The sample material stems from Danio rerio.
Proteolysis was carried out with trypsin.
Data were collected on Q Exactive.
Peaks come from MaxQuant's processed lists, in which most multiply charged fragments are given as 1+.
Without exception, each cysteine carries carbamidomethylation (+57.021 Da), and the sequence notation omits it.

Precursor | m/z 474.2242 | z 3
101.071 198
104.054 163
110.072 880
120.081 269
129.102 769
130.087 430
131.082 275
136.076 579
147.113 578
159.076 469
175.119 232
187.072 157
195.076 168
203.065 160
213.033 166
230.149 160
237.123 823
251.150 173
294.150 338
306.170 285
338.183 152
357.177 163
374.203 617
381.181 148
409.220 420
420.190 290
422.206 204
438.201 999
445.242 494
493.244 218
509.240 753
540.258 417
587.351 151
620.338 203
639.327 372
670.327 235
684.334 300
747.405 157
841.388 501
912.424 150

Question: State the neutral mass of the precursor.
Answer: The m/z less the proton mass (1.00728), all multiplied by 3, is 1419.651 Da.

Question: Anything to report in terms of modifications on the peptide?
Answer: Yes, this peptide has oxidation on M13.

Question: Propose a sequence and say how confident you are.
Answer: ASLHMVSDAAGSM[Oxidation]K 0.99

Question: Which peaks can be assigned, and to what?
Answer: y1 (147.113); y2 (294.150); y3 (381.181); y4 (438.201); y5 (509.240); b2 (159.076); b4 (409.220); b5 (540.258); b6 (639.327); b8 (841.388); b9 (912.424); y1-H2O (129.102); y1-NH3 (130.087); y2-CH4SO (230.149); y4-CH4SO (374.203); y4-H2O (420.190); y5-CH4SO (445.242); a2 (131.082); internal-DA (187.072); internal-SD (203.065); internal-LH (251.150); internal-SLH (338.183); immonium M (104.054); immonium H (110.072)